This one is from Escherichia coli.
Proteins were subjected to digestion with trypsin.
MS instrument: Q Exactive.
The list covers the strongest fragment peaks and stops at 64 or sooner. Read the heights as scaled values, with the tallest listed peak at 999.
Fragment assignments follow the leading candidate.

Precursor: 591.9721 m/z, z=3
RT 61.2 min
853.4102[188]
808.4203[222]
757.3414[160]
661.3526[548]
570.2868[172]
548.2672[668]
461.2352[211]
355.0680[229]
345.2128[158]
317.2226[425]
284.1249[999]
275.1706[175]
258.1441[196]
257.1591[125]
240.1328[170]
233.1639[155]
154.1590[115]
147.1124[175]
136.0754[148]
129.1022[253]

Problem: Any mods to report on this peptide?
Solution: No, none to report.

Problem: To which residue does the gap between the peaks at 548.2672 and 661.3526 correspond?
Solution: Measured gap 113.0854 versus residue mass 113.0841: a match to leucine or isoleucine (L/I).

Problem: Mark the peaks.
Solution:
147.1124  y1
275.1706  y2
461.2352  y4
548.2672  y5
661.3526  y6
808.4203  y7
570.2868  b6
853.4102  b9
129.1022  y1-H2O
257.1591  y2-H2O
258.1441  y2-NH3
240.1328  int. APA
284.1249  int. PAD

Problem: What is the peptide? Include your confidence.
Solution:
- QIEAGAPADLFISADQK (99%)

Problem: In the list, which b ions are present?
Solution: b6 and b9.

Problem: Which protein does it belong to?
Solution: Molybdate-binding protein ModA (modA, P37329), residues 69 to 85.